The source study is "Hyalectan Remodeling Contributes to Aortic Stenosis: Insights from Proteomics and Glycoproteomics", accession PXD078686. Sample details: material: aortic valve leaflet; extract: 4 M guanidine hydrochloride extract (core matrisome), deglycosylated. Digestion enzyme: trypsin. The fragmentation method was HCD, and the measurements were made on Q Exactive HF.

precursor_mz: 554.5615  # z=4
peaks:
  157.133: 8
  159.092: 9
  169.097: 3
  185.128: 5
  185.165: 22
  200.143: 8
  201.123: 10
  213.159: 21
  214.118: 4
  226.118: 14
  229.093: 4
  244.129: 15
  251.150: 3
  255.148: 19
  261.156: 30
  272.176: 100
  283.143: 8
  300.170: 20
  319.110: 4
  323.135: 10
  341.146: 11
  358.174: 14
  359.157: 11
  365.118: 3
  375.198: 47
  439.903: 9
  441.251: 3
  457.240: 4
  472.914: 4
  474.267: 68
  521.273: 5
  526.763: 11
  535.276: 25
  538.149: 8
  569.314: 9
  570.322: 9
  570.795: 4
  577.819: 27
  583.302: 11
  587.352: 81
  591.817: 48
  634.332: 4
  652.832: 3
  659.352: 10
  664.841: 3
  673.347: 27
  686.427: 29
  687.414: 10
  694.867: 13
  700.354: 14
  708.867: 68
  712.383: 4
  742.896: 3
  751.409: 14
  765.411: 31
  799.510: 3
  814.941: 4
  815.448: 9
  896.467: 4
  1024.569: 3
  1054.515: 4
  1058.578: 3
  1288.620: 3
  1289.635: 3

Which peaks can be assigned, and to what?
157.133 [int. AL-CO], 185.128 [int. AL], 185.165 [int. LV-CO], 213.159 [int. LV], 214.118 [int. VN], 226.118 [b2-H2O], 229.093 [int. NN], 244.129 [b2], 251.150 [int. HL], 261.156 [y2], 341.146 [b3-H2O], 358.174 [y3-NH3], 359.157 [b3], 375.198 [y3], 457.240 [y4-NH3], 472.914 [b12^3], 474.267 [y4], 526.763 [b9-NH3^2], 535.276 [b9^2], 570.322 [y5-NH3], 583.302 [b10-NH3^2], 587.352 [y5], 591.817 [b10^2], 664.841 [b11-NH3^2], 673.347 [b11^2], 700.354 [b12-NH3^2], 708.867 [b12^2], 765.411 [b13^2], 799.510 [y7], 814.941 [b14^2], 815.448 [b14^2 isotope]

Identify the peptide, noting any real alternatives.
KDDFKGLQHLYALVLVNNK [near certain, 99%]

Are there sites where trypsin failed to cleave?
2, namely after K1 and K5.